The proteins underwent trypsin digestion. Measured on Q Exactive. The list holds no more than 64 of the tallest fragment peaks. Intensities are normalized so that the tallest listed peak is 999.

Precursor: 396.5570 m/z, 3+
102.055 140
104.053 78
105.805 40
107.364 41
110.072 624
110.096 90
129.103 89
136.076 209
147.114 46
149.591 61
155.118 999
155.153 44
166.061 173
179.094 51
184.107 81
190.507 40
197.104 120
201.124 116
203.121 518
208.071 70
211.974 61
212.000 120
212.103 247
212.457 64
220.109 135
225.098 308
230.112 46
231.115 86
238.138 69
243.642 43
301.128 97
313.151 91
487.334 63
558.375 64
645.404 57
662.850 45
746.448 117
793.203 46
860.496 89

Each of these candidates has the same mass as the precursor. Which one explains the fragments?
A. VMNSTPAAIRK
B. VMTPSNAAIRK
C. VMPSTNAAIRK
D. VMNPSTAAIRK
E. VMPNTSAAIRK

E. The b and y ions that match come to 4 for A, 4 for B, 5 for C, 5 for D and 7 for E.

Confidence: 99%
Peak assignments: {"147.11": "y1", "487.33": "y4", "558.38": "y5", "645.40": "y6", "746.45": "y7", "860.50": "y8", "231.12": "b2", "129.10": "y1-H2O", "203.12": "a2", "212.10": "internal SAA-H2O", "230.11": "internal SAA", "313.15": "internal PNT", "104.05": "imm(M)"}